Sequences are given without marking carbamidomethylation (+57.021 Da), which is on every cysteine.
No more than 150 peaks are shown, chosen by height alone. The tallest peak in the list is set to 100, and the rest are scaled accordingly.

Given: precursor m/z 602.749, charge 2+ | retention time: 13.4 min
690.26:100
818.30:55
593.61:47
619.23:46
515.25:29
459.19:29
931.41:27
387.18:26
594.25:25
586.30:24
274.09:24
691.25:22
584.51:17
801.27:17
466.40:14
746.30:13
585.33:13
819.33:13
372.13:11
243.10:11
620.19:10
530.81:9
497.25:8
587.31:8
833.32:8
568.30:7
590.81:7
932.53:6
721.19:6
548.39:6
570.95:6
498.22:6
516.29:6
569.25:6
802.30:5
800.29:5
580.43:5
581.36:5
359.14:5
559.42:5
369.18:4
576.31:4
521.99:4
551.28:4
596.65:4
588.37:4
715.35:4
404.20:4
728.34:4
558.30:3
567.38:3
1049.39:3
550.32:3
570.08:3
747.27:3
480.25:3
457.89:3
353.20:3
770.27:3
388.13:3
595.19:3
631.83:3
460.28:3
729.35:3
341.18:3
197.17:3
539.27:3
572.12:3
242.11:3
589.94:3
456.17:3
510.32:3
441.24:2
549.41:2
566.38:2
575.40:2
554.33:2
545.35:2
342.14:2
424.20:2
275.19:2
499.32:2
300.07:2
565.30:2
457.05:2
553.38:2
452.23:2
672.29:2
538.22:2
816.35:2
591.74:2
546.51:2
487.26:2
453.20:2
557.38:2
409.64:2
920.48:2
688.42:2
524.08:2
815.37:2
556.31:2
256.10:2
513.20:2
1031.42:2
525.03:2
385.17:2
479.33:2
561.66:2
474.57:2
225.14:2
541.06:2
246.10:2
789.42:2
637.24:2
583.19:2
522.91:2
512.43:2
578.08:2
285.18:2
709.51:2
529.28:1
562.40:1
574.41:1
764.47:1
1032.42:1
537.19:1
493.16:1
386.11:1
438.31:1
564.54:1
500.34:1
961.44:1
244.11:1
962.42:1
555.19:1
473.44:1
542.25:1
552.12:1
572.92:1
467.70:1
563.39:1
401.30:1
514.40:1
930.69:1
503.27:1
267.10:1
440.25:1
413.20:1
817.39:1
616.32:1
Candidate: SGELQACSSEH
Conf.: 0.99
Elemental formula: C46H73N15O21S | Calculated mass: 1203.4826 Da | Backbone bonds with an ion: 8 of 10 | Measured neutral mass: 1203.483 Da | Termini: one end was not made by the enzyme | Stretches of unproven order: S1-G2, S9-E10
Explained peaks: 274.09 [b3], 369.18 [b4-H2O], 372.13 [y3], 387.18 [b4], 388.13 [b4 13C], 459.19 [y4], 460.28 [y4 13C], 466.40 [y8++], 497.25 [b5-H2O], 515.25 [b5], 516.29 [b5 13C], 530.81 [y9++], 558.30 [a6], 568.30 [b6-H2O], 586.30 [b6], 587.31 [b6 13C], 593.61 [parent-H2O++], 619.23 [y5], 620.19 [y5 13C], 672.29 [y6-H2O], 690.26 [y6], 691.25 [y6 13C], 728.34 [b7-H2O], 746.30 [b7], 747.27 [b7 13C], 800.29 [y7-H2O], 801.27 [y7-NH3], 802.30 [y7-NH3 13C], 816.35 [b8-NH3], 817.39 [b8-NH3 13C], 818.30 [y7], 819.33 [y7 13C], 833.32 [b8], 931.41 [y8], 932.53 [y8 13C], 1049.39 [b10]

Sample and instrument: Recorded for this sample: run type: standard; material: synthetic tryptic peptide pool. Measured on Orbitrap Fusion ETD (CID). MS2 resolution: low (0.5 m/z tolerance). Source: synthetic peptides.